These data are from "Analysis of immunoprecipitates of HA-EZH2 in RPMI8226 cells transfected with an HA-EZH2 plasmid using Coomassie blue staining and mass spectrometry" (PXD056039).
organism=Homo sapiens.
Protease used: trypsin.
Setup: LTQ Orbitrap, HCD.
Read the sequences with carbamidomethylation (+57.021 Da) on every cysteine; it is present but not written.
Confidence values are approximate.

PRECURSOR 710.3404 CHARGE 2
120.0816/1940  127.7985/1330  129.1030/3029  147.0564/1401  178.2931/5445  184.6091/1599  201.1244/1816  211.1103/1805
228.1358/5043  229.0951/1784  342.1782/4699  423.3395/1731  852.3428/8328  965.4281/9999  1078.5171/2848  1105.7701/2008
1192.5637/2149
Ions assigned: y7 at 852.3428 | y8 at 965.4281 | y9 at 1078.5171 | y10 at 1192.5637 | b2 at 228.1358 | b3 at 342.1782 | y1-H2O at 129.1030 | b2-NH3 at 211.1103 | int. NN at 229.0951
Top candidate: LNNLICDESDVK, probability 0.90
Molecular formula: C58H98N16O23S
Mass error: -3.4 ppm
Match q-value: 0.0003
Protein's organism: Homo sapiens
Observed mass: 1418.666 Da
Order taken from the database: L1-N2, C6-K12